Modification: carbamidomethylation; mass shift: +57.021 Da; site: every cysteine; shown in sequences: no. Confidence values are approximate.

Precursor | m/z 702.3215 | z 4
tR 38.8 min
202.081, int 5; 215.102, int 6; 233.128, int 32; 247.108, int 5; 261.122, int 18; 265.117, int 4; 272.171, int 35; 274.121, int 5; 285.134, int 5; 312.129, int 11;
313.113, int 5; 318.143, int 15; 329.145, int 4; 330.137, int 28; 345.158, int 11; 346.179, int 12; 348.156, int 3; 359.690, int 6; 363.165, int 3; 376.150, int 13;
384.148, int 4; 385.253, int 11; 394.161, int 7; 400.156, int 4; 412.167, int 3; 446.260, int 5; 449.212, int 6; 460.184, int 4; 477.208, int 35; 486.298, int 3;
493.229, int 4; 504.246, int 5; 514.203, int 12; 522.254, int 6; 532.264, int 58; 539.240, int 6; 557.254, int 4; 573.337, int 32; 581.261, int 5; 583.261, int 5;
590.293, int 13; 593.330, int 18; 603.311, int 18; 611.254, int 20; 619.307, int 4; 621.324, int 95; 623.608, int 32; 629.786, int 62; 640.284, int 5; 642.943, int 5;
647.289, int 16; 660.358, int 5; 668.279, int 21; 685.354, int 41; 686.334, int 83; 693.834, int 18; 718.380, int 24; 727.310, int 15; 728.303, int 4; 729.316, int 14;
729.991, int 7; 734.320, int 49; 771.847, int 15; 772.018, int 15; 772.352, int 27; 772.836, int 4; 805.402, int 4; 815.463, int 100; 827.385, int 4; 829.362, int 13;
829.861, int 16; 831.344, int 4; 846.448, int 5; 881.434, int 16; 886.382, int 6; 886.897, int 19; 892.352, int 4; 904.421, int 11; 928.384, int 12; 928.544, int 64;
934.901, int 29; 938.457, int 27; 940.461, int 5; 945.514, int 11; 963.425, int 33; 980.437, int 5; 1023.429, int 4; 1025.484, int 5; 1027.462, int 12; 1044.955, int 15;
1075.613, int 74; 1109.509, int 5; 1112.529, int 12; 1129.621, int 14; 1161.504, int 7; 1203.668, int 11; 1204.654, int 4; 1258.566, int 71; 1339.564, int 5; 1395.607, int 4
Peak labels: 346.18 is y3+, 532.26 is y4+, 647.29 is y5+, 734.32 is y6+, 904.42 is y8+, 1161.50 is y10+, 581.26 is y10++, 1258.57 is y11+, 629.79 is y11++, 1395.61 is y12+, 771.85 is y13++, 829.36 is y14++, 886.38 is y15++, 934.90 is y16++, 623.61 is y16+++, 963.43 is y17++, 1044.96 is y18++, 729.32 is y19+++, 1339.56 is y23++, 522.25 is b4+, 621.32 is b5+, 718.38 is b6+, 359.69 is b6++, 881.43 is b7+, 938.46 is b8+, 980.44 is b17++, 504.25 is b4-H2O+, 603.31 is b5-H2O+, 593.33 is a5+, 318.14 is internal PYG, 376.15 is internal YTE-H2O, 384.15 is internal GPND, 394.16 is internal YTE, 412.17 is internal PPCG, 493.23 is internal YTEV, 514.20 is internal NDFH, 611.25 is internal PNDFH, 772.35 is y13++ 13C, 829.86 is y14++ 13C
Peptide: KYTEVPYGPNDFHPPCGISDWGNR, probability 0.99
Monoisotopic mass: 2805.2605 Da
Precursor error: -1.3 ppm
Bond coverage: 18 of 23
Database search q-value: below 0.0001
Organism: Nezara viridula
Observed mass: 2805.257 Da
Order not shown by the fragments: Y2-E4, P15-C16, G22-R24

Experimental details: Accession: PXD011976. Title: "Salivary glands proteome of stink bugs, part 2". Taxon: Nezara viridula. For digestion, trypsin was used. Spectra from Q Exactive Plus.